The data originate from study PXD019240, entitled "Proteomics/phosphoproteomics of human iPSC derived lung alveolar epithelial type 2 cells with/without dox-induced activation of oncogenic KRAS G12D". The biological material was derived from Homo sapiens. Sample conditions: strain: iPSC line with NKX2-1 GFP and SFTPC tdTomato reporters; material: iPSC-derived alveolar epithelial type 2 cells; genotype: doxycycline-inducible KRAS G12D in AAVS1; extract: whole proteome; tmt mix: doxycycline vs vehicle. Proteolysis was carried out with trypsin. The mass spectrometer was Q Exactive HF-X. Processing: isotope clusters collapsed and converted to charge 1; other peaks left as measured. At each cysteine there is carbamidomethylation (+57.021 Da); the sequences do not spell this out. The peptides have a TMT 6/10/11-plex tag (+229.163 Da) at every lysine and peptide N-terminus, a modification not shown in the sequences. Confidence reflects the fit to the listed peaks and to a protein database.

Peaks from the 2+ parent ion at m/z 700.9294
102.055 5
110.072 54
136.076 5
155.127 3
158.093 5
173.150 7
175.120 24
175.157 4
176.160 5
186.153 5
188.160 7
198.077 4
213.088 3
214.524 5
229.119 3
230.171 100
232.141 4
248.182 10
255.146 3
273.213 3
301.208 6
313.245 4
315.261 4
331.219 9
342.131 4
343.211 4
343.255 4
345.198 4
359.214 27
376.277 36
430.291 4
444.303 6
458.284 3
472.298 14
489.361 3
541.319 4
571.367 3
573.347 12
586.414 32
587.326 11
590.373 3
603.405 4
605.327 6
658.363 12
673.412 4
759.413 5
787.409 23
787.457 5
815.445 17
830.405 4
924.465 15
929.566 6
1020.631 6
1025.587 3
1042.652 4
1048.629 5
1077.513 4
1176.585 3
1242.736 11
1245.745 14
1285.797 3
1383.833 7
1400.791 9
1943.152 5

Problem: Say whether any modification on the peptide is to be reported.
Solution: No reportable modification.

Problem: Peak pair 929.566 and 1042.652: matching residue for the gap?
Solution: Spacing 113.086 -> leucine or isoleucine (L/I), residue mass 113.084.

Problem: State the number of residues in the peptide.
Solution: 8 residues long.

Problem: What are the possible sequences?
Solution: ELTQNPLK
Certainty: very high

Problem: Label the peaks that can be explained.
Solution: 376.277 = y1, 489.361 = y2, 586.414 = y3, 929.566 = y6, 1042.652 = y7, 359.214 = b1, 472.298 = b2, 573.347 = b3, 815.445 = b5, 1025.587 = b7, 331.219 = a1, 444.303 = a2, 787.457 = a5, 102.055 = immonium E, 230.171 = cleaved tag

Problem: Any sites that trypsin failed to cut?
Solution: Missed cleavages: none.

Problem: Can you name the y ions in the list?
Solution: y1, y2, y3, y6 and y7.